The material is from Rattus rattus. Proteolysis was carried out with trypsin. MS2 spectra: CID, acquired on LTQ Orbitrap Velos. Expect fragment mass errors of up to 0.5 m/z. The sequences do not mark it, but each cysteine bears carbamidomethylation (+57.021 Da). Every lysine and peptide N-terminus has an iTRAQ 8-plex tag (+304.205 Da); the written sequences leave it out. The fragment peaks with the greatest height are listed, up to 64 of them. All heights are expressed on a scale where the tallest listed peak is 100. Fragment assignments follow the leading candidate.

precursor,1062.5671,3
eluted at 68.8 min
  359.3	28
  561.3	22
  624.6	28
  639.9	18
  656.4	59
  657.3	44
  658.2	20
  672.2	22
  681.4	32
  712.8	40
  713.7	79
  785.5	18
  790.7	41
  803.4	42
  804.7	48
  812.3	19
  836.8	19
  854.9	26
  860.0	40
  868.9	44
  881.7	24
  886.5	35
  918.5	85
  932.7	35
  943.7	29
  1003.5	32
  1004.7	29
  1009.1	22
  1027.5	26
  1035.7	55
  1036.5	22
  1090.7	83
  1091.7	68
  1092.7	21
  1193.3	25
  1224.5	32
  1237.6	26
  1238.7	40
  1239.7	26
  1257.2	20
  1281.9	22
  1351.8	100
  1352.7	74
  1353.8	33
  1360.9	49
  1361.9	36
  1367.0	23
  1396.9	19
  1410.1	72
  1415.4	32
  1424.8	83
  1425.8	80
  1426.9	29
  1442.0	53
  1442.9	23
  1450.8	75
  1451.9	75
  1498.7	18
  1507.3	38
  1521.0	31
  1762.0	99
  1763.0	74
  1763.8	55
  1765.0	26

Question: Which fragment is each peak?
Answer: 359.3 [y3] | 561.3 [y5] | 785.5 [y7-H2O] | 803.4 [y7] | 812.3 [b11²⁺] | 868.9 [b12²⁺] | 881.7 [y16²⁺] | 1003.5 [y9] | 1090.7 [y10] | 1091.7 [y10+i] | 1237.6 [y11] | 1351.8 [y12] | 1352.7 [y12+i] | 1396.9 [a9] | 1424.8 [b9] | 1425.8 [b9+i] | 1450.8 [y13] | 1451.9 [y13+i] | 1762.0 [y16] | 1763.0 [y16+i]

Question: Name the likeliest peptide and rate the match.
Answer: SIIM(+15.99)RENFIPTIVNFSAEEISDAIR
Confidence: 99%

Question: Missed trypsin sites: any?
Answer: Total missed: 1 (after R5).

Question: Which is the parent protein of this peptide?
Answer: Cytoplasmic dynein 1 heavy chain 1 (Dync1h1, P38650, Rattus norvegicus), residues 3338 to 3362; number of other genes with the same peptide: 1.

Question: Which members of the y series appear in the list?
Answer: y3, y5, y7, y9, y10, y11, y12, y13 and y16.

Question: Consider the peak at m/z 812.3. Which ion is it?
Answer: What appears at m/z 812.3 is b11²⁺, namely the first 11 residues (SIIMRENFIPT), charge 2+.